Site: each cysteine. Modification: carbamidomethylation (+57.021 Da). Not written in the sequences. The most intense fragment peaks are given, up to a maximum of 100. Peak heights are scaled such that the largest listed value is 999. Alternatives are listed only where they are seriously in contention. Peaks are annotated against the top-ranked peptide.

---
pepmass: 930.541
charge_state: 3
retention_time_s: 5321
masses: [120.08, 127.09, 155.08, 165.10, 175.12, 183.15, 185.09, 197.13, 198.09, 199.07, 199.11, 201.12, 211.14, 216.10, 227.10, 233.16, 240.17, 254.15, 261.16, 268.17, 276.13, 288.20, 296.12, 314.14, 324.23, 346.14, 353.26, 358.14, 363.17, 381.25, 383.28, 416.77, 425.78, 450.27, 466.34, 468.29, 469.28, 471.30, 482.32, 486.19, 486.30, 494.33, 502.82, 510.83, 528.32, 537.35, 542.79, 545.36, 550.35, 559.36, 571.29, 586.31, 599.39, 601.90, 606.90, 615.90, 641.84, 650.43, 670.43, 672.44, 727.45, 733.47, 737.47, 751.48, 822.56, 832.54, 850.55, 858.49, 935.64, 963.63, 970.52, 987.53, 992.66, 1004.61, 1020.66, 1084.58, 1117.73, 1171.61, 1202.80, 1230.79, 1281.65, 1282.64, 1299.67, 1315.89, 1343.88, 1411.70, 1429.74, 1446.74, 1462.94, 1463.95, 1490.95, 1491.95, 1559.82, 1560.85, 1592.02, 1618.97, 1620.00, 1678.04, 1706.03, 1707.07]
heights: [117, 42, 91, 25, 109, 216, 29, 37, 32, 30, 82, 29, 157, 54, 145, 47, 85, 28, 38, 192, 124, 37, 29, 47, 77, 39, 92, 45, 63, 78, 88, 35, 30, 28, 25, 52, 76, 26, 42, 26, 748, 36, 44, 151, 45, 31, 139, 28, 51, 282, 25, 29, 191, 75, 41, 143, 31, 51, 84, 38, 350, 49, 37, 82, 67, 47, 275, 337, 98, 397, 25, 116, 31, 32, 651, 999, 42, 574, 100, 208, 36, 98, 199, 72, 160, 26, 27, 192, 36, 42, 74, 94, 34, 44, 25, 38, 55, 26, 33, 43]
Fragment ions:
y1 +R	175.12
y2 +L	288.20
y4 +PT	486.30
y5 +L	599.39
y6 +A	670.43
y7 +G	727.45
y8 +M	858.49
y9 +E	987.53
y10 +P	1084.58
y10²⁺	542.79
y11 +S	1171.61
y11²⁺	586.31
y12 +Q	1299.67
y13 +F	1446.74
y14 +L	1559.82
b3 +LIR	383.28
b6 +PVA	650.43
b7 +T	751.48
b8 +V	850.55
b8²⁺	425.78
b9 +L	963.63
b9²⁺	482.32
b10 +G	1020.66
b10²⁺	510.83
b11²⁺ +P	559.36
b12 +L	1230.79
b12²⁺	615.90
b13 +L	1343.88
b13²⁺	672.44
b14 +F	1490.95
b16 +QS	1706.03
y4-H2O	468.29
y4-NH3	469.28
y12-NH3	1282.64
b7-H2O	733.47
b8-H2O	832.54
b8-H2O²⁺	416.77
b11-H2O²⁺	550.35
b12-H2O²⁺	606.90
a8	822.56
a9	935.64
a10	992.66
a12	1202.80
a13	1315.89
a14	1462.94
a16	1678.04
int GP-CO	127.09
int GP	155.08
int PL-CO	183.15
int SP	185.09
int PV	197.13
int QS-H2O	198.09
int PT	199.11
int TV	201.12
int PL	211.14
int QS	216.10
int PE	227.10
int LF-CO	233.16
int LF	261.16
int PVA	268.17
int FQ	276.13
int SPE-H2O	296.12
int SPE	314.14
int PLL	324.23
int PEM	358.14
int FQS	363.17
int LGPL	381.25
int PLLF	471.30
int PEMGA	486.19
immonium F	120.08
a14 13C	1463.95
b14 13C	1491.95
y14 13C	1560.85
Candidate sequences: {"LIRPVATVLGPLLFQSPEMGALPTLR": 0.99}
Elemental formula: C129H217N33O33S; Monoisotopic mass: 2788.6037 Da; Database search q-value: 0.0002; Precursor neutral mass: 2788.601 Da; Order taken from the database: L1-R3, P4-A6, P23-T24

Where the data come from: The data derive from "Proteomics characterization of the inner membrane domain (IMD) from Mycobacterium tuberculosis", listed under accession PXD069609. Sample organism: Mycobacterium tuberculosis TBR27. Sample conditions: material: inner membrane domain fraction; medium: Middlebrook 7H9 with OADC. The sample was digested using trypsin. MS instrument: Q Exactive.